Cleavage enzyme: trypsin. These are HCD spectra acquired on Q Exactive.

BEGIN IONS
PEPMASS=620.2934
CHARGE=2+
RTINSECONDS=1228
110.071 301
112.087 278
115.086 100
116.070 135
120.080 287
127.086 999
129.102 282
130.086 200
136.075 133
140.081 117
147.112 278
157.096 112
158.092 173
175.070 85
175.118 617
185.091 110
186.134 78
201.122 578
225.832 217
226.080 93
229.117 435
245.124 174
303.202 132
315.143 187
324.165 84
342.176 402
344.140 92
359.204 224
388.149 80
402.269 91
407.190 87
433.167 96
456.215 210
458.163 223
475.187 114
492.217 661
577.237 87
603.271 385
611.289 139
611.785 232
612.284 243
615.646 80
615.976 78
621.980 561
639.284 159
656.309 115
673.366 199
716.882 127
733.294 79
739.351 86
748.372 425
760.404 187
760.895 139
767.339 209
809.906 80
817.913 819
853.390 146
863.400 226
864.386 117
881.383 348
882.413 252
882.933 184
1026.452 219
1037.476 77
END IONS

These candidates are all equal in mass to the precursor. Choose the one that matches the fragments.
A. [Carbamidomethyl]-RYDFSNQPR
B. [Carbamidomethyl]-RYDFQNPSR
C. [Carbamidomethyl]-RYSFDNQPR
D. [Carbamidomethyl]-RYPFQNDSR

Option B: [Carbamidomethyl]-RYDFQNPSR. Ion types: b and y; matched: 6 for A, 9 for B, 4 for C and 3 for D.

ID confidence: strong, 85%
Assignments: immonium R-NH3 at 112.087 | immonium F at 120.080 | immonium Y at 136.075 | y1-NH3 at 158.092 | y1 at 175.118 | a1 at 186.134 | y2-NH3 at 245.124 | y3-NH3 at 342.176 | y3 at 359.204 | y4-NH3 at 456.215 | b3-NH3 at 475.187 | b3 at 492.217 | precursor-H2O 2+ at 611.289 | precursor-NH3 2+ at 611.785 | precursor-NH3 2+ M+1 at 612.284 | b4 at 639.284 | a5 at 739.351 | y6 at 748.372 | b5 at 767.339 | a6 at 853.390 | y7 at 863.400 | b6 at 881.383 | y8 at 1026.452